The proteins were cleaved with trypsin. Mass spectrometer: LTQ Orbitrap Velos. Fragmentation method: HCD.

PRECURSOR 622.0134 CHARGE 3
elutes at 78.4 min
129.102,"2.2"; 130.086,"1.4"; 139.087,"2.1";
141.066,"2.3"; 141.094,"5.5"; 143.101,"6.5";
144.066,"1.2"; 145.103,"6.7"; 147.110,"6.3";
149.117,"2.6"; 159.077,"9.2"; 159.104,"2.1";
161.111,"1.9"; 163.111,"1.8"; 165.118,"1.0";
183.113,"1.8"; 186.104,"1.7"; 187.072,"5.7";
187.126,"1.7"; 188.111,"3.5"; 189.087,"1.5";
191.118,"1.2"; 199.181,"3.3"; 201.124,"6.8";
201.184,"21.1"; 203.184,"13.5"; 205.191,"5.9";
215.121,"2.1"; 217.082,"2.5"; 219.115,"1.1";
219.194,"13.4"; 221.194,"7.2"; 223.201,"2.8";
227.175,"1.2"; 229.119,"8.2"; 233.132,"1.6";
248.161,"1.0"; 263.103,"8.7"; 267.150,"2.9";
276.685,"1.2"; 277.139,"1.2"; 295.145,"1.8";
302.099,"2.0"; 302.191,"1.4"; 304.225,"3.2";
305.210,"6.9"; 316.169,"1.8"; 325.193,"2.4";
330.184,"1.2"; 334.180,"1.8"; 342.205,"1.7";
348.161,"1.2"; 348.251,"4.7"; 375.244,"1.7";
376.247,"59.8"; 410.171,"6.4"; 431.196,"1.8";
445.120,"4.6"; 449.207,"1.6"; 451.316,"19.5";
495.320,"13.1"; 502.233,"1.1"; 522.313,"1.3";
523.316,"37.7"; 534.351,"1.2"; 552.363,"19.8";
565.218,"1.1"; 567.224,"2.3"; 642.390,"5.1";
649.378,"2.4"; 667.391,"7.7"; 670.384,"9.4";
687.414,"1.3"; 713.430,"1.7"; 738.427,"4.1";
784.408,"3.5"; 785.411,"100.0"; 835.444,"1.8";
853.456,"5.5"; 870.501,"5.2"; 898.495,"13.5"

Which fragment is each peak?
451.316 (y1); 552.363 (y2); 276.685 (y2++); 667.391 (y3); 738.427 (y4); 853.456 (y5); 376.247 (b1); 523.316 (b2); 670.384 (b3); 785.411 (b4); 898.495 (b5); 534.351 (y2-H2O); 649.378 (y3-H2O); 325.193 (y3-H2O++); 835.444 (y5-H2O); 348.251 (a1); 495.320 (a2); 642.390 (a3); 870.501 (a5); 159.077 (internal-DA-CO); 187.072 (internal-DA); 189.087 (internal-DT-CO); 199.181 (internal-LI-CO); 201.124 (internal-DL-CO); 217.082 (internal-DT); 227.175 (internal-LI); 229.119 (internal-DL); 263.103 (internal-FD); 267.150 (internal-FF-CO); 295.145 (internal-FF); 302.099 (internal-DAD); 342.205 (internal-DLI); 410.171 (internal-FFD); 305.210 (whole tag)

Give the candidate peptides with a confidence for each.
(itraq8)-AFFDLIDADTK(itraq8)
Assignment confidence: 99%
Could also be: n/a

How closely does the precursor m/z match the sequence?
A theoretical m/z of 622.0153 puts the error at -3.0 ppm.

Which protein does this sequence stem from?
GPI inositol-deacylase (Pgap1, Q765A7, Rattus norvegicus), residues 298 to 308.